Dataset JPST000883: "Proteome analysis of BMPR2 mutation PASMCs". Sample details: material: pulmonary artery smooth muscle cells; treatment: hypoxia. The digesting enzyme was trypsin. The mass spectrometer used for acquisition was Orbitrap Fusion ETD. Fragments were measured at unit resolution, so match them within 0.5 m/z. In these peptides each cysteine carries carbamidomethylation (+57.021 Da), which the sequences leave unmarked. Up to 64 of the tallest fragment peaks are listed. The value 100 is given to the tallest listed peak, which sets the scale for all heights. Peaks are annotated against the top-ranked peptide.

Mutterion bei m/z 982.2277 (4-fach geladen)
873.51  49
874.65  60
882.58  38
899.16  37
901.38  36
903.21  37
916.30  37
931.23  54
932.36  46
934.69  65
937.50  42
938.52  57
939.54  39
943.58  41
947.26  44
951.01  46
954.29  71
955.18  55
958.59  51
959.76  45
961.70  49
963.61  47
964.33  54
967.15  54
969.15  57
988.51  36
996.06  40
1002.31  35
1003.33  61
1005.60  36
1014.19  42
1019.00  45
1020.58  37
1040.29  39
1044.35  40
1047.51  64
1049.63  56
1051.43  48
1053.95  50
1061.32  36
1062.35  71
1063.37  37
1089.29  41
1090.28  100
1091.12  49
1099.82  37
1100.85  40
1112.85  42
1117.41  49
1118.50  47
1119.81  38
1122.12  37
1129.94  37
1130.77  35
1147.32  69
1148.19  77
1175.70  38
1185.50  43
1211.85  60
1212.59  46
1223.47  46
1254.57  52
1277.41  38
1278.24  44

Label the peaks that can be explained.
873.51 -> y6+, 988.51 -> y7+, 1003.33 -> b9+, 1090.28 -> y18++, 1117.41 -> y8+, 1254.57 -> y9+

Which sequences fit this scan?
LGSDEKEIMKELMENGPVQALMEVHEDFFLYQR (confidence 0.99)

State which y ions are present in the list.
y6, y7, y8, y9 and y18.

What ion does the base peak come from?
m/z 1090.28 corresponds to y18++, i.e. the last 18 residues (GPVQALMEVHEDFFLYQR), charge 2+.

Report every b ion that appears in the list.
b9.